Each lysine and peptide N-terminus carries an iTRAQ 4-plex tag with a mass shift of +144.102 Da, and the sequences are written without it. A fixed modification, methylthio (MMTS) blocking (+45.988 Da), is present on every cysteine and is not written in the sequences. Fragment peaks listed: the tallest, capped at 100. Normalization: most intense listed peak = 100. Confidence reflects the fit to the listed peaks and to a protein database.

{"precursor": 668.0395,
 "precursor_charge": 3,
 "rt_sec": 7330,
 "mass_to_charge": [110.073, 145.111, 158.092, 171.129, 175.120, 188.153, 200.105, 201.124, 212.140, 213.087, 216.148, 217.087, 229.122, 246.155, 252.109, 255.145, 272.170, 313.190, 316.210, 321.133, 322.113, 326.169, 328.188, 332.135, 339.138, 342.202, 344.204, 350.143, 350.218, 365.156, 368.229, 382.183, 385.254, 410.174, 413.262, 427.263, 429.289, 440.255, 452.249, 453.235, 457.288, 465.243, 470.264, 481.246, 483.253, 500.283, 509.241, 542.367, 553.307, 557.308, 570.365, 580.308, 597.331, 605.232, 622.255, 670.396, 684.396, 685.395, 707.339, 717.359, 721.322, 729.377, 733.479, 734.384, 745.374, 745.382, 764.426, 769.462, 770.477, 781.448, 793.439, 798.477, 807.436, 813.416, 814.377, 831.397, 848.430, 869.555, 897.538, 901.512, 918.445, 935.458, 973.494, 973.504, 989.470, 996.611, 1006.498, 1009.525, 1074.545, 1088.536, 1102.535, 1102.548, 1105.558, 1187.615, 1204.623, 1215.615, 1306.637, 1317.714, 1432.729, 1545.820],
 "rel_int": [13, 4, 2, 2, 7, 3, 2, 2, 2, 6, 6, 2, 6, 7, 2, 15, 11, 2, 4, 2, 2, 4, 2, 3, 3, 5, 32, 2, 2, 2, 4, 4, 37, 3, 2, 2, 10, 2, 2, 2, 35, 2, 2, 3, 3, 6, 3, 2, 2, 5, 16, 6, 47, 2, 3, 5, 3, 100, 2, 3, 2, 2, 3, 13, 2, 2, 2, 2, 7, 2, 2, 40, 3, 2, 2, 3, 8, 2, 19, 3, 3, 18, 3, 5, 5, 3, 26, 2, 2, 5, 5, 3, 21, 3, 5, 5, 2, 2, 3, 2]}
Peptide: AQILDLVVASNHPDLPR (prob. 0.99)
Theoretical neutral mass: 2001.1129 Da; Precursor error: -8.1 ppm; Backbone bonds with an ion: 16 of 16; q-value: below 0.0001; Observed mass: 2001.097 Da; Residues the ladder does not order: none
Matched peaks: 110.07 = immonium H; 158.09 = y_1-NH3; 175.12 = y_1; 188.15 = a_1; 213.09 = int PD; 216.15 = b_1; 252.11 = int NH; 255.15 = y_2-NH3; 272.17 = y_2; 316.21 = a_2; 326.17 = int PDL; 339.14 = int SNH; 342.20 = int ILD; 344.20 = b_2; 350.14 = int HPD; 368.23 = y_3-NH3; 385.25 = y_3; 410.17 = int ASNH; 429.29 = a_3; 440.26 = b_3-NH3; 457.29 = b_3; 483.25 = y_4-NH3; 500.28 = y_4; 570.37 = b_4; 580.31 = y_5-NH3; 597.33 = y_5; 685.40 = b_5; 717.36 = y_6-NH3; 734.38 = y_6; 764.43 = y_14-H2O++; 770.48 = a_6; 781.45 = b_6-NH3; 798.48 = b_6; 831.40 = y_7-NH3; 848.43 = y_7; 869.56 = a_7; 897.54 = b_7; 918.45 = y_8-NH3; 935.46 = y_8; 989.47 = y_9-NH3; 996.61 = b_8; 1006.50 = y_9; 1088.54 = y_10-NH3; 1105.56 = y_10; 1187.62 = y_11-NH3; 1204.62 = y_11; 1317.71 = y_12; 1432.73 = y_13; 1545.82 = y_14

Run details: Biological source: Acidithiobacillus ferrooxidans ATCC 53993. Sample details: strain: ATCC 53993; material: cells; itraq mix: control (114), adapted to 100 mM CdSO4 (115), 60 min shock in 75 mM CdSO4 (116). For digestion, trypsin was used. Instrument for these spectra: TripleTOF 5600.